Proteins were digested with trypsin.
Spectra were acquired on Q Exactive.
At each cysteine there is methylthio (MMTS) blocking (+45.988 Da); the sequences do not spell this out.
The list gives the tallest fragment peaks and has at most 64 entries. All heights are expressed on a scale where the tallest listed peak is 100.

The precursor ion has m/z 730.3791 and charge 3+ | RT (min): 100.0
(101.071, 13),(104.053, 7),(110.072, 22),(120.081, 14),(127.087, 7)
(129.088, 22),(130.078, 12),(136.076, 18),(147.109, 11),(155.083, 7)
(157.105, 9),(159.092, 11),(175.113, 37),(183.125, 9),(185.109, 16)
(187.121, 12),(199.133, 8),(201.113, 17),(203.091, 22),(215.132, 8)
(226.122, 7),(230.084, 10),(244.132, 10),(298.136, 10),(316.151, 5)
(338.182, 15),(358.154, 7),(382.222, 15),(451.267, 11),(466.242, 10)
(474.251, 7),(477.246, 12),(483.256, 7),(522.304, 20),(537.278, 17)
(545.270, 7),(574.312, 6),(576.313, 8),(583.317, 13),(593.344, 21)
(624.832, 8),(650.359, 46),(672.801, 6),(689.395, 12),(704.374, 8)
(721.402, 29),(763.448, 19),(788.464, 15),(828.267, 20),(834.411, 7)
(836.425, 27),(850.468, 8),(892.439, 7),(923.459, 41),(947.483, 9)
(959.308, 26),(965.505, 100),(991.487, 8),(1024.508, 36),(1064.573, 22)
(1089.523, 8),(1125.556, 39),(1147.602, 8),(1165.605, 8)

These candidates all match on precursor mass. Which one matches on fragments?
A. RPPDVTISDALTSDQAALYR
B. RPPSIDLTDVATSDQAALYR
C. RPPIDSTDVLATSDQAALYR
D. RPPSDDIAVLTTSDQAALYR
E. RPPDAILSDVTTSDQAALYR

Selected: E, RPPDAILSDVTTSDQAALYR. Matched b and y fragment ions: 12 for A, 11 for B, 11 for C, 13 for D and 21 for E.

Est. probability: 99%
What each peak is:
338.182: y2
451.267: y3
522.304: y4
593.344: y5
721.402: y6
836.425: y7
923.459: y8
1024.508: y9
1125.556: y10
466.242: b4
537.278: b5
650.359: b6
763.448: b7
382.222: b7²⁺
850.468: b8
965.505: b9
483.256: b9²⁺
1064.573: b10
1165.605: b11
583.317: b11²⁺
834.411: b16²⁺
576.313: y5-NH3
704.374: y6-NH3
947.483: b9-H2O
474.251: b9-H2O²⁺
1147.602: b11-H2O
574.312: b11-H2O²⁺
624.832: b12-H2O²⁺
316.151: internal LSD
101.071: imm(Q)
136.076: imm(Y)